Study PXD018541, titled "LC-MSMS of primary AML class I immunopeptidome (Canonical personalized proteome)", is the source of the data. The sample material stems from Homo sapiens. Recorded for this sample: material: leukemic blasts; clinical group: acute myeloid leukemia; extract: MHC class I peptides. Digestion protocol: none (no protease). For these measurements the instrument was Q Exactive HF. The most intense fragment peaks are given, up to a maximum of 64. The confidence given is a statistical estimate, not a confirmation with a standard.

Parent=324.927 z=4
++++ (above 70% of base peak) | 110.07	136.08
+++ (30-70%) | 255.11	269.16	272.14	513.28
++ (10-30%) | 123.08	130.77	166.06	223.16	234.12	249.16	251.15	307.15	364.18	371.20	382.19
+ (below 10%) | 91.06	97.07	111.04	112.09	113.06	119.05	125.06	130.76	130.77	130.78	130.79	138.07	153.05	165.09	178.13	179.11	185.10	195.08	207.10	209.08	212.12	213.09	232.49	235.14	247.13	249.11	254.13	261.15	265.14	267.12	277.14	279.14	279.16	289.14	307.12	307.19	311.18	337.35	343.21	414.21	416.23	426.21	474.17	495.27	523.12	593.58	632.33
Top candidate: DRVYIHPFHL
Probability correct: 0.99
Modifications: none
Calculated monoisotopic mass: 1295.6775 Da
Intensity explained: 59%
Bonds covered: 5 of 9
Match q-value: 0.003
Organism: Homo sapiens
Assignments: imm. H at 110.07; imm. R-17 at 112.09; imm. Y at 136.08; y(2)-18 at 251.15; b(2)-18 at 254.13; b(2)-17 at 255.11; y(2) at 269.16; b(2) at 272.14; a(3) at 343.21; b(3) at 371.20; int. HPF at 382.19; int. YIH at 414.21; y(3) at 416.23; y(4)-18 at 495.27; y(4) at 513.28